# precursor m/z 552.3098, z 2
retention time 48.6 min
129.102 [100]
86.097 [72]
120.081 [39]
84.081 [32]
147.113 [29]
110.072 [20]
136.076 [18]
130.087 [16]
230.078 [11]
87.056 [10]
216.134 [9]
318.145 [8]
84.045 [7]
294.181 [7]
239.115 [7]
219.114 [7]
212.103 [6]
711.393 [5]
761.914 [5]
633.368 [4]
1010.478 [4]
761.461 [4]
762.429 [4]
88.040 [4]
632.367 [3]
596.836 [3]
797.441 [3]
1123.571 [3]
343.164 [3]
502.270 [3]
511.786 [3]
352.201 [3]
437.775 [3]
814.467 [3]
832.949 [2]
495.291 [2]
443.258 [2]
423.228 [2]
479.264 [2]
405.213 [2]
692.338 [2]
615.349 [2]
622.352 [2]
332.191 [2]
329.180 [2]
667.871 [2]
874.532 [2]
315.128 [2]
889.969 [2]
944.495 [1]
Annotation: 147.113 is y1, 633.368 is y5, 761.461 is y6, 874.532 is y7, 437.775 is y7++, 495.291 is y8++, 230.078 is b2, 343.164 is b3, 479.264 is b8++, 129.102 is y1-H2O, 130.087 is y1-NH3, 615.349 is y5-H2O, 87.056 is a1, 502.270 is IKEM internal, 84.045 is immonium E-H2O, 84.081 is immonium K-NH3, 86.097 is immonium L/I, 88.040 is immonium D
Sequences that fit:
1. NDIKEMLLK (0.99)
Elemental formula: C48H86N12O15S
Calculated mass: 1102.6056 Da
Precursor error: -0.5 ppm
Backbone bonds with an ion: 5 of 8
Species: Mus musculus

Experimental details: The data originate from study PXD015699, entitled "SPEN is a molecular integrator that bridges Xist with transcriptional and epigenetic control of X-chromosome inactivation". Species sampled: Mus musculus. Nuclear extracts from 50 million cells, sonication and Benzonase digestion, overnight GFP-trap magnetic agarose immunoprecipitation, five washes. Sample conditions: material: nuclear extract; extract: GFP-trap immunoprecipitate. Proteins were subjected to digestion with trypsin. The mass spectrometer used was Q Exactive HF-X, with HCD as the fragmentation method.